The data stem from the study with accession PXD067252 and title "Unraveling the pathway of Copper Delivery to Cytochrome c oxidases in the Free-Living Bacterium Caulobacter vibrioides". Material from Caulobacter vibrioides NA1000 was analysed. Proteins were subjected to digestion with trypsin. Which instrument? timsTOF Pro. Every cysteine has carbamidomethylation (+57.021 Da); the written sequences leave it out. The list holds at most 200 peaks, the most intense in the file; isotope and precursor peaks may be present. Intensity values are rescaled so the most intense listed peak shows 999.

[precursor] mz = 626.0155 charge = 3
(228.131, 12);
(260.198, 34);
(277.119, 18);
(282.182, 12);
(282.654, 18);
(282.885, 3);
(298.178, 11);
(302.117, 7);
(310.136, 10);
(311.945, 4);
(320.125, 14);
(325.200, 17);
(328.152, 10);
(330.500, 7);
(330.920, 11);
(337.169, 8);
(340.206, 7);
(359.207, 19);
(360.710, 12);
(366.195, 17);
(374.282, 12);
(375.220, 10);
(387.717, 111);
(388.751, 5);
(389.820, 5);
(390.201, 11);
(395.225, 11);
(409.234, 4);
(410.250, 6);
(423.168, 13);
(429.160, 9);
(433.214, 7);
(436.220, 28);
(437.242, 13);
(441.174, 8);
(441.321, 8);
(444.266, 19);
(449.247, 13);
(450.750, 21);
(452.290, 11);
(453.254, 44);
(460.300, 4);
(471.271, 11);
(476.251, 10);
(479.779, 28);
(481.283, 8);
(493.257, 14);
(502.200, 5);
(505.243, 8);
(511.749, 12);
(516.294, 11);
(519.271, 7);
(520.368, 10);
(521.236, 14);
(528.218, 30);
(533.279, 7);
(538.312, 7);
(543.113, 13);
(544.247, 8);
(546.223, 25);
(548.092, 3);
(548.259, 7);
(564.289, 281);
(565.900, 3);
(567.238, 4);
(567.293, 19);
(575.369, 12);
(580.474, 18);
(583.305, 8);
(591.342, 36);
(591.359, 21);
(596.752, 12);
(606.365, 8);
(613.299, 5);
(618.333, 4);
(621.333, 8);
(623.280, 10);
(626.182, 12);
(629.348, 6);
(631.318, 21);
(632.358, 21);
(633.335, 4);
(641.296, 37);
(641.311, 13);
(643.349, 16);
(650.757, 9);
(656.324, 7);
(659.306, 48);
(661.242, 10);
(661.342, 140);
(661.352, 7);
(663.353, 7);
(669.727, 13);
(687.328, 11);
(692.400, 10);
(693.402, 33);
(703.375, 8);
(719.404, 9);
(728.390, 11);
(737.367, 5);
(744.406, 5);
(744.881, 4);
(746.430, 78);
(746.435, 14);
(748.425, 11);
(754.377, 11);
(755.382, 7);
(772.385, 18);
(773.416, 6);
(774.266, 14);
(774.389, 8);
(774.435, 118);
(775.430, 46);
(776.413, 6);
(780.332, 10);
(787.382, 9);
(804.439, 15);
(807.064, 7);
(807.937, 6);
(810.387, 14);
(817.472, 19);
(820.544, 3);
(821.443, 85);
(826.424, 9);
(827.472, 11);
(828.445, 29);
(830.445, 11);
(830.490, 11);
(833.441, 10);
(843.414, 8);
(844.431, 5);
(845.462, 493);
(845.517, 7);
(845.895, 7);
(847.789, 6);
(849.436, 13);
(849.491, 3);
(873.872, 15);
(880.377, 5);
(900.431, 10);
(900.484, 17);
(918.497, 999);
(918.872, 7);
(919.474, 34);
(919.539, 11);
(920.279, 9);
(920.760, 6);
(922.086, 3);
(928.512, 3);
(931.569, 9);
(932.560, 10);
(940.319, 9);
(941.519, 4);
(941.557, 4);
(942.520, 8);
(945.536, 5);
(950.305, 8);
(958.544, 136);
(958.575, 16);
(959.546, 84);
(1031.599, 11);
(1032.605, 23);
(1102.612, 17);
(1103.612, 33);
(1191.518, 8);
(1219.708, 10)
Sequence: AHVQQPLAIPETMSLLK, probability 0.99
PTMs: none; Elemental formula: C84H142N22O24S; Calculated mass: 1875.0288 Da; Intensity explained: 66%; Backbone bonds with an ion: 9 of 16; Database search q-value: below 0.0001; Taxon: Caulobacter vibrioides; Observed mass: 1875.025 Da
Explained peaks: 918.50 y(8); 845.46 b(8); 564.29 b(5); 661.34 b(6); 958.54 b(9); 774.44 b(7); 387.72 b(7)++; 821.44 y(7); 959.55 b(9) iso1; 746.43 a(7); 659.31 int(PETMSL); 260.20 y(2); 828.45 b(8)-NH3; 479.78 b(9)++; 546.22 int(PETMS); 450.75 y(8)-H2O++; 591.36 y(5); 817.47 a(8); 282.65 b(5)++; 900.48 y(8)-H2O; 1102.61 y(10); 643.35 b(12)++; 320.13 int(TMS); 282.18 int(PLA); 516.29 y(9)++; 1031.60 y(9); 471.27 b(9)-NH3++; 328.15 int(PET); 692.40 y(6); 433.21 int(TMSL); 302.12 int(TMS-H2O); 776.41 y(14)-NH3++; 941.52 b(9)-NH3